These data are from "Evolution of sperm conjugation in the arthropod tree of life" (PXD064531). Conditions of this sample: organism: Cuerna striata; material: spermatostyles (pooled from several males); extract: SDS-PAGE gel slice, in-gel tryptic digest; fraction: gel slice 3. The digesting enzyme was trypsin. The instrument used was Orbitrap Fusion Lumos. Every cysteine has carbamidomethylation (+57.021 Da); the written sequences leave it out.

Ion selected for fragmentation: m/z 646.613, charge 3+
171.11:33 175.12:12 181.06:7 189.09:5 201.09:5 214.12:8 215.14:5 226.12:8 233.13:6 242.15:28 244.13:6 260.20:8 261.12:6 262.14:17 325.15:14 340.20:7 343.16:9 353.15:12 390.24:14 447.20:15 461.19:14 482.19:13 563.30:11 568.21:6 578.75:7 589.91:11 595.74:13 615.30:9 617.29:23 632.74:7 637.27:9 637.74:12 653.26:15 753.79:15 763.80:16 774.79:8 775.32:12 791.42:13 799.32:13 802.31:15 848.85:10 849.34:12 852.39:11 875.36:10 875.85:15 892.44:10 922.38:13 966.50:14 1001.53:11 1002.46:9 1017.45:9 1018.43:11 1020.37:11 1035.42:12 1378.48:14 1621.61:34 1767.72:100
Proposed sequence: AVAVAGMGPEPGDDQDKDK plus a calcium ion in place of two protons (+37.947 Da), site not determined (40%)
Peak identities: [(171.11, "b(2)"), (242.15, "b(3)"), (244.13, "y(2)-H2O"), (262.14, "y(2)"), (390.24, "y(3)"), (589.91, "y(17)+++"), (615.30, "y(5)-H2O"), (632.74, "y(11)-NH3++"), (763.80, "y(14)++"), (799.32, "y(15)++"), (848.85, "y(16)++"), (875.36, "y(17)-H2O++"), (875.85, "y(17)-NH3++"), (1017.45, "y(9)"), (1018.43, "b(11)"), (1767.72, "y(17)")]